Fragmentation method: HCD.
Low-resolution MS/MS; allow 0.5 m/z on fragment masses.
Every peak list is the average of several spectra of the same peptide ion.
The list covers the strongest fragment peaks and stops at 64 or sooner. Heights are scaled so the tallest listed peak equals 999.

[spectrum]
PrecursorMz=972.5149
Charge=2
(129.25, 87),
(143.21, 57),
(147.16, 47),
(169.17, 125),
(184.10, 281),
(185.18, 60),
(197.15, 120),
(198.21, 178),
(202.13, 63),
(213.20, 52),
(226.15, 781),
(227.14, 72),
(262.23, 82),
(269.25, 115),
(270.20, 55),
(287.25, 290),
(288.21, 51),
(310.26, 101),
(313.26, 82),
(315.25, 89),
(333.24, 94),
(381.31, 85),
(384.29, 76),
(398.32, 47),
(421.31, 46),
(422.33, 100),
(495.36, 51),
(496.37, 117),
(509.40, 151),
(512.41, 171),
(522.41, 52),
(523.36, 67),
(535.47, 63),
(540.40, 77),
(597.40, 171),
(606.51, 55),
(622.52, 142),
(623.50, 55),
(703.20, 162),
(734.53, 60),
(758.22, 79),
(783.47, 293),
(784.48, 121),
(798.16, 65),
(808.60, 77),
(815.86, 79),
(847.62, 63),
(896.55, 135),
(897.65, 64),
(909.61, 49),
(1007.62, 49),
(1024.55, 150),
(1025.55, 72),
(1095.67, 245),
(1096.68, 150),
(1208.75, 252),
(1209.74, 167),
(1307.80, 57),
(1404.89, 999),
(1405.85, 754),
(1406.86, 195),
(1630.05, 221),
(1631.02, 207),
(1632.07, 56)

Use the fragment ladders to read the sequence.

The neutral mass is 1943.015 Da for the 2+ precursor at m/z 972.5149.

With water plus a proton (19.018) as the starting point, the y ladder from the C-terminus reads:
y1 147.16: +128.14 = K/Q
y2 262.23: +115.07 = D
y3 333.24: +71.01 = A
y4 496.37: +163.13 = Y
y5 597.40: +101.03 = T
y6 783.47: +186.07 = W
y7 896.55: +113.08 = L/I
y8 1024.55: +128.00 = K/Q
y9 1095.67: +71.12 = A
y10 1208.75: +113.08 = L/I
y11 1307.80: +99.05 = V
y12 1404.89: +97.09 = P
y14 1630.05: +225.16 = a gap, perhaps K/Q + P
From the final y ion to the whole peptide (MH+): 313.97 = a gap, perhaps K/Q + W

b ladder, starting at 1.007 for a proton, read from the N-terminus:
b? 202.13: +201.12 = a gap, perhaps N + S
b? 315.25: +113.12 = L/I
b? 540.40: +225.15 = a gap, perhaps K/Q + P

Partial sequence: <gap 201.12>L<gap 225.15>PVLA(K/Q)LWTYAD(K/Q). Leu and Ile weigh the same, so both are written L.

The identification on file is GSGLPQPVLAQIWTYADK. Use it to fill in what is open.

The gap of 201.12 is GSG, calculated 201.075.
The gap of 225.15 is PQ, calculated 225.111.
Total: 1943.015 Da calculated, 1943.015 Da from the precursor.

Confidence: near certain, 99%
Ion assignments: 147.16 y1, 262.23 y2, 333.24 y3, 496.37 y4, 597.40 y5, 783.47 y6, 896.55 y7, 1024.55 y8, 1095.67 y9, 1208.75 y10, 1307.80 y11, 1404.89 y12, 703.20 y12++, 1630.05 y14, 202.13 b3, 315.25 b4, 540.40 b6, 129.25 y1-H2O, 1007.62 y8-NH3, 184.10 b3-H2O, 522.41 b6-H2O, 523.36 b6-NH3, 287.25 a4, 384.29 a5, 512.41 a6, 784.48 y6 13C, 897.65 y7 13C, 1025.55 y8 13C, 1096.68 y9 13C, 1209.74 y10 13C, 1405.85 y12 13C, 1631.02 y14 13C